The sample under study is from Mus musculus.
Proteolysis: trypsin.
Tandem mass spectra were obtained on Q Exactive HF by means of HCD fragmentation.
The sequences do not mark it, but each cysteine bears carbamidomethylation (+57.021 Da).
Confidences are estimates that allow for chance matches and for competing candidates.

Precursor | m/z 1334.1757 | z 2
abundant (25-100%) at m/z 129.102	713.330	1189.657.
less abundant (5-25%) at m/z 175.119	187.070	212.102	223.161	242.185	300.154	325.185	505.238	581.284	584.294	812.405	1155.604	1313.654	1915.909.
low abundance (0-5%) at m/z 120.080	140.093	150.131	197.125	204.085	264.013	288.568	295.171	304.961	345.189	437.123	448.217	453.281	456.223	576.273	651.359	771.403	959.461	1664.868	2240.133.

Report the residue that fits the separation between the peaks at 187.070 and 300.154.
The difference is 113.084, which corresponds to leucine or isoleucine (L/I), residue mass 113.084.

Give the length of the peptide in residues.
Residues: 25.

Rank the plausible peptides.
DAIKPNLMQTLEGTPVFVHAGPFAN
Reliability: confident

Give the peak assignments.
120.080: immonium F | 187.070: b2 | 300.154: b3 | 325.185: internal PNL | 448.217: y4 | 453.281: internal IKPN | 456.223: internal PNLM | 505.238: y5 | 576.273: y6 | 651.359: internal PVFVHA | 713.330: y7 | 812.405: y8 | 959.461: y9 | 1155.604: y11 | 1313.654: y13 | 1915.909: y18 | 2240.133: y21

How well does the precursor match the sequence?
Theoretical m/z 1334.1836; mass error -5.9 ppm.

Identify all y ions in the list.
y4, y5, y6, y7, y8, y9, y11, y13, y18 and y21.

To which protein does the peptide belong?
C-1-tetrahydrofolate synthase, cytoplasmic (Mthfd1, Q922D8), residues 617 to 641 (shared; other genes: 1).

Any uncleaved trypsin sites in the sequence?
Zero.